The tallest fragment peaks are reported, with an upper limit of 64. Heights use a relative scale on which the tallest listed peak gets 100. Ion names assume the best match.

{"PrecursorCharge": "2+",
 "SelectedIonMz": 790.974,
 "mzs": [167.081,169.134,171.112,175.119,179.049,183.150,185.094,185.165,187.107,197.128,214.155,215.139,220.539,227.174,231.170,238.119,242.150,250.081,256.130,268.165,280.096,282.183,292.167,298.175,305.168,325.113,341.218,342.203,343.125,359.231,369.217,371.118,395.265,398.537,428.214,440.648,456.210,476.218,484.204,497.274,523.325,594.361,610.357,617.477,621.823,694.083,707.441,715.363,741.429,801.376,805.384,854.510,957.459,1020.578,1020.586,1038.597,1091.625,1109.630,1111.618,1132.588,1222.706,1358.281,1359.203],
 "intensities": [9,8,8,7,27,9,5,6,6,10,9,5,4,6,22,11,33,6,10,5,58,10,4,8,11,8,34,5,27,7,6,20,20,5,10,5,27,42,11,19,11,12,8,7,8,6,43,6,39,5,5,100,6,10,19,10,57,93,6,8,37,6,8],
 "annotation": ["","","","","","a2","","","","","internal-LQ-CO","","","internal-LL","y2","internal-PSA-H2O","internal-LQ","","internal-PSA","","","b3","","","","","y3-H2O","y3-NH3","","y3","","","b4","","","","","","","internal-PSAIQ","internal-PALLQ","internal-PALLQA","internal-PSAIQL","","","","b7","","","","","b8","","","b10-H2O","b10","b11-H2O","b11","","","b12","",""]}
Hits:
1. IPALLQAFPSAIQLV	99%
Monoisotopic mass: 1579.9338 Da; Explained intensity: 56%; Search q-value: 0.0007; Precursor neutral mass: 1579.933 Da; Order not fixed by the main ion series: I1-A3, L5-A7, P9-S10, L14-V15

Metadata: The sample was taken from Sordaria macrospora. Sample details: material: mycelium; medium: biomalt maize medium (BMM), liquid; time: 3 days growth; extract: anti-TagRFP-T pulldown, in-gel tryptic digest. The proteins had been digested by trypsin. Run on Q Exactive HF. These are deconvoluted peaks, so an ion of higher charge, the precursor included, can appear at its 1+ m/z.